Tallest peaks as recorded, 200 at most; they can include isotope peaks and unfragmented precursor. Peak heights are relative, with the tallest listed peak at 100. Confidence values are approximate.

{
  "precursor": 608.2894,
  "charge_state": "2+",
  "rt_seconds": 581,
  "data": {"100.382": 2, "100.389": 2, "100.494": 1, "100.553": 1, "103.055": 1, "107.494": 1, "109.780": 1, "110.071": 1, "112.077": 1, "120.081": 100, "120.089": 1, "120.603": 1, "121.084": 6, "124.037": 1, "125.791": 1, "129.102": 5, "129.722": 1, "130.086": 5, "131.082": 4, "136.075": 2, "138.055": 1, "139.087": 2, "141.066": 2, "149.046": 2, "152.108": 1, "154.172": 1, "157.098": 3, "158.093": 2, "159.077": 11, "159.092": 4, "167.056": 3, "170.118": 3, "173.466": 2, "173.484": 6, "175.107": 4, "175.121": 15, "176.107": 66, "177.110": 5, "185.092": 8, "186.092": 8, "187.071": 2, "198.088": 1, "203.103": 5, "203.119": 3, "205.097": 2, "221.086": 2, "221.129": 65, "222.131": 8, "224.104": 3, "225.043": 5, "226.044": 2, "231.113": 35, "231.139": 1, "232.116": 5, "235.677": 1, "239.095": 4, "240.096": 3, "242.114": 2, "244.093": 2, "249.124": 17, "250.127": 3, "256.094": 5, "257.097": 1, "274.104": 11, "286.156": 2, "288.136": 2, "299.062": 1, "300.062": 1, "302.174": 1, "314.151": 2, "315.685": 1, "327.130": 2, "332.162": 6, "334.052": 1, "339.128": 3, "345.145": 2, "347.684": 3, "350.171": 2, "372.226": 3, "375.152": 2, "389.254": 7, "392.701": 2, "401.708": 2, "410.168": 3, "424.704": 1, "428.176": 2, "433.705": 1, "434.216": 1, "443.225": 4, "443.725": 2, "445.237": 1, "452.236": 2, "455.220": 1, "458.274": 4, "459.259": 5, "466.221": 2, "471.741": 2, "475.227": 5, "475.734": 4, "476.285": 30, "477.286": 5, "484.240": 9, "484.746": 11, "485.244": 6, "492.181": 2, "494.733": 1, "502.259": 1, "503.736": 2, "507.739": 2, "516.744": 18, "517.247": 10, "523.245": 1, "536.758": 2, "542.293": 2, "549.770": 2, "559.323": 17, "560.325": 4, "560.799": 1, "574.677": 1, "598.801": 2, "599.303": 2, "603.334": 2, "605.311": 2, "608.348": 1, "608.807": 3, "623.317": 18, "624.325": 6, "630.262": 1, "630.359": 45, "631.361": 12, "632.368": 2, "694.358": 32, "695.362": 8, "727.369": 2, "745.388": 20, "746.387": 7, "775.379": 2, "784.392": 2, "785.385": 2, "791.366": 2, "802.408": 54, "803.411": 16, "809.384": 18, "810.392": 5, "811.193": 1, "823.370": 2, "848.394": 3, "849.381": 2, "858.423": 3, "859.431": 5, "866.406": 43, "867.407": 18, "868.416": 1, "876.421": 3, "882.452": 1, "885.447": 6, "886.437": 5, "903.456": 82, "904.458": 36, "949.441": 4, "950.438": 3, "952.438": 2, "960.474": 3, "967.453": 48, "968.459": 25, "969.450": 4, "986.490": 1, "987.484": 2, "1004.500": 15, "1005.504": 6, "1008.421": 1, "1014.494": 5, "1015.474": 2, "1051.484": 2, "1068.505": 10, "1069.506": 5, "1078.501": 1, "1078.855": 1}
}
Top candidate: FTTGDAM[+15.9949]SK[+86.0368]R (90%)
PTMs: oxidation on M7 and hydroxyisobutyrylation on K9
Theoretical neutral mass: 1214.5601 Da
Precursor error: +3.4 ppm
Intensity explained: 73%
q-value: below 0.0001
Protein's organism: Mus musculus
Order taken from the database: none
Matched peaks:
  175.12 y(1)+
  389.25 y(2)+
  476.29 y(3)+
  623.32 y(4)+
  694.36 y(5)+
  347.68 y(5)++
  809.38 y(6)+
  866.41 y(7)+
  433.71 y(7)++
  967.45 y(8)+
  1068.51 y(9)+
  249.12 b(2)+
  350.17 b(3)+
  158.09 y(1)-NH3+
  372.23 y(2)-NH3+
  458.27 y(3)-H2O+
  459.26 y(3)-NH3+
  559.32 y(4)-CH4SO+
  605.31 y(4)-H2O+
  630.36 y(5)-CH4SO+
  315.69 y(5)-CH4SO++
  745.39 y(6)-CH4SO+
  791.37 y(6)-H2O+
  802.41 y(7)-CH4SO+
  848.39 y(7)-H2O+
  849.38 y(7)-NH3+
  401.71 y(7)-CH4SO++
  424.70 y(7)-H2O++
  903.46 y(8)-CH4SO+
  949.44 y(8)-H2O+
  475.23 y(8)-H2O++
  1004.50 y(9)-CH4SO+
  1051.48 y(9)-NH3+
  231.11 b(2)-H2O+
  332.16 b(3)-H2O+
  221.13 a(2)+
  131.08 internal TG-CO
  141.07 internal TG-H2O
  159.08 internal TG
  175.11 internal TT-CO
  185.09 internal TT-H2O
  187.07 internal DA
  203.10 internal TT
  244.09 internal GDA
  256.09 internal TGD-H2O
  274.10 internal TGD
  302.17 internal SK[+86.0368]
  375.15 internal TTGD
  120.08 immonium F
  121.08 immonium F isotope
  222.13 a(2)+ isotope
  232.12 b(2)-H2O+ isotope
  250.13 b(2)+ isotope
  257.10 internal TGD-H2O isotope
  477.29 y(3)+ isotope
  560.33 y(4)-CH4SO+ isotope
  624.33 y(4)+ isotope
  631.36 y(5)-CH4SO+ isotope
  632.37 y(5)-CH4SO+ 2nd isotope
  695.36 y(5)+ isotope
  746.39 y(6)-CH4SO+ isotope
  803.41 y(7)-CH4SO+ isotope
  810.39 y(6)+ isotope
  867.41 y(7)+ isotope
  868.42 y(7)+ 2nd isotope
  904.46 y(8)-CH4SO+ isotope
  950.44 y(8)-H2O+ isotope
  968.46 y(8)+ isotope
  1005.50 y(9)-CH4SO+ isotope
  1069.51 y(9)+ isotope

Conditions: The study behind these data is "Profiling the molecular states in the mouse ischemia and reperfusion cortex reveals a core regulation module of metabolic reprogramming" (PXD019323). Organism of origin: Mus musculus. Brain tissue lysed in 8 M urea, reduced, alkylated, trypsin digested; lactylpeptides enriched with pan anti-lactyllysine antibody beads; nanoLC (EASY-nLC 1000, 15 cm C18) on Q Exactive Plus, DDA top 12. Digestion of the proteins employed trypsin. For these measurements the instrument was Q Exactive Plus and fragmentation was done by HCD.